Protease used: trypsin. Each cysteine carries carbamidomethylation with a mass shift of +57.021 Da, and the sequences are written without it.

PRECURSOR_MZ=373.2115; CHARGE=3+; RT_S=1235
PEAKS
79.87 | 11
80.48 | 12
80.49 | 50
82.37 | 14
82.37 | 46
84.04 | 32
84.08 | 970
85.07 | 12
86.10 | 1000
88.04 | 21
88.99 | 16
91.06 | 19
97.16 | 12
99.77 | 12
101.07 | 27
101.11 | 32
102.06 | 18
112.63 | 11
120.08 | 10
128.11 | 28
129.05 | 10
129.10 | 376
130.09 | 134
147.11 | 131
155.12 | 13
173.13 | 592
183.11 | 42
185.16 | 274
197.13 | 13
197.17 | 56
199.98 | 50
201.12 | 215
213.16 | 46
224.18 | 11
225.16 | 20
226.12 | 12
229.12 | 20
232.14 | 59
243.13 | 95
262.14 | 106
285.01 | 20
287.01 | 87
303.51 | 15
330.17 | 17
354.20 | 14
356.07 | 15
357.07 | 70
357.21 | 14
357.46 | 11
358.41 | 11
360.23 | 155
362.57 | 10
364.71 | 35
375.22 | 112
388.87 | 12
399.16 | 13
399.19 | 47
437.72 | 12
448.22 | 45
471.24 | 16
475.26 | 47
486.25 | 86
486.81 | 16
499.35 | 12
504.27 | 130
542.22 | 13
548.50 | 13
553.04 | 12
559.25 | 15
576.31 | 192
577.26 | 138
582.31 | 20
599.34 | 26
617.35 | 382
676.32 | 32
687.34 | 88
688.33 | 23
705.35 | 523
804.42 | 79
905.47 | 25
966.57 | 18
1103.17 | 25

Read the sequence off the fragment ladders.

Precursor m/z 373.2115 at 3+ works out to 1116.613 Da neutral mass.

y ladder as read from the C-terminus, with water plus a proton (19.018) as the base:
y1 147.11: +128.09 = K
y3 360.23: +213.12 = tentatively G + R, or N + V, order unknown
y4 475.26: +115.03 = D
y5 576.31: +101.05 = T
y6 705.35: +129.04 = E
y7 804.42: +99.07 = V
y8 905.47: +101.05 = T
Gap between the last y ion and the whole peptide (MH+): 212.15 = tentatively L/I + V, order unknown

So far the sequence reads [212.15]TVETD[213.12]K, with masses in place of the unread parts.

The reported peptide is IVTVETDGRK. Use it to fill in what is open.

IV accounts for the 212.15 gap (calc. 212.152).
GR accounts for the 213.12 gap (calc. 213.123).
Calculated mass 1116.614 Da; observed 1116.613 Da.

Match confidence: very strong, 99%
Fragment assignments: 84.04: immonium E-H2O | 84.08: immonium K-NH3 | 86.10: immonium L/I | 88.04: immonium D | 101.11: immonium K | 102.06: immonium E | 129.10: y1-H2O | 130.09: y1-NH3 | 147.11: y1 | 185.16: a2 | 213.16: b2 | 330.17: int(TVE) | 360.23: y3 | 475.26: y4 | 576.31: y5 | 687.34: y6-H2O | 688.33: y6-NH3 | 705.35: y6 | 804.42: y7 | 905.47: y8